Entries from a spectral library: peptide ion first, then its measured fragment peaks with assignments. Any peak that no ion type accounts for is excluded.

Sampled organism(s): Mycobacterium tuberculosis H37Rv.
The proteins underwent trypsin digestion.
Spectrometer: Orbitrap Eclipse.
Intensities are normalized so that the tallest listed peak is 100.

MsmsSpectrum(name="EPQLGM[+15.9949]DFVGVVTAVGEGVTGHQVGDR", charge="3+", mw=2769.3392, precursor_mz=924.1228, ions=[
    (337.152,100,"b3-H2O"),
    (1211.577,75,"y12"),
    (869.434,59,"y8"),
    (1025.514,25,"y10"),
    (1310.644,24,"y13"),
    (1152.059,23,"y23^2+"),
    (1154.557,18,"y11"),
    (507.257,16,"b5-H2O"),
    (791.406,14,"y16^2+"),
    (450.235,14,"b4-H2O"),
    (1050.525,14,"y21^2+ 13C"),
    (175.119,13,"y1"),
    (1482.726,13,"y15"),
    (768.376,12,"y7"),
    (347.168,12,"y3"),
    (919.487,12,"y19^2+ 13C"),
    (120.081,11,"F immonium"),
    (606.292,11,"y12^2+"),
    (1050.031,10,"y21^2+"),
    (1381.669,9,"y14"),
    (513.263,9,"y10^2+"),
    (226.118,8,"internal PQ"),
    (992.518,8,"y20^2+"),
    (1208.609,8,"y24^2+"),
    (242.151,8,"internal QL"),
    (214.157,8,"internal QL-CO"),
    (1090.520,8,"b22-NH3^2+"),
    (1033.475,7,"b9"),
    (1120.065,7,"y23-CH4SO^2+"),
    (918.990,7,"y19^2+")
])
Certainty: very high, 99%